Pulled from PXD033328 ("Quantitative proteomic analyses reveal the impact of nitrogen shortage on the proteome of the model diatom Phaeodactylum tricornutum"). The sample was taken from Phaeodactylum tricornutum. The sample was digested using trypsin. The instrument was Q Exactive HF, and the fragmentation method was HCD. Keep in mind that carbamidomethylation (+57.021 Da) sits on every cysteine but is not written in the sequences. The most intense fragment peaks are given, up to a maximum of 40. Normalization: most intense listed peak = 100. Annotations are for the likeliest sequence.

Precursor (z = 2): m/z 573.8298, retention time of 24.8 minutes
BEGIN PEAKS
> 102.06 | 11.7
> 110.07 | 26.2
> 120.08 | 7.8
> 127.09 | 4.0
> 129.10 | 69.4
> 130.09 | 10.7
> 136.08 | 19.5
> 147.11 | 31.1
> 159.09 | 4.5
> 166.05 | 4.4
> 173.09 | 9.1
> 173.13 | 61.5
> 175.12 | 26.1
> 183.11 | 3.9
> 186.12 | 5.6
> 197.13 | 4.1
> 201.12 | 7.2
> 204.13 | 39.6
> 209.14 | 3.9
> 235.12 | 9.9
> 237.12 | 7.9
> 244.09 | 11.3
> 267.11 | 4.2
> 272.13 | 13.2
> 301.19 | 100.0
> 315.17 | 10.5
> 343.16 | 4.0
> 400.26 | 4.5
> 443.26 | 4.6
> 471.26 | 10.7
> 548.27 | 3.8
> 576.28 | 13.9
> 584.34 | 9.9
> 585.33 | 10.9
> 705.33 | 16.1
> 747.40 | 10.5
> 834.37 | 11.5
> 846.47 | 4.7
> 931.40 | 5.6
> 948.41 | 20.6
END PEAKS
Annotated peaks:
m/z 129.10: y1-H2O
m/z 130.09: y1-NH3
m/z 136.08: immonium Y
m/z 147.11: y1
m/z 183.11: b2-NH3
m/z 186.12: y2-H2O
m/z 197.13: internal VP
m/z 204.13: y2
m/z 244.09: internal ADG
m/z 272.13: internal DGV
m/z 301.19: y3
m/z 315.17: b3
m/z 343.16: internal ADGV
m/z 400.26: y4
m/z 443.26: a5
m/z 471.26: b5
m/z 584.34: b6
m/z 747.40: b7
m/z 846.47: b8
Best match: KADGVIYVPGK
ID confidence: secure, 99%
Other contenders: nothing close
Modifications: none
Precursor error: +0.5 ppm
Intensity explained: 58%
Backbone bonds with an ion: 7 of 10
Source protein: Glutamate dehydrogenase (PHATRDRAFT_13951, B7G3X3)
Location: 364-374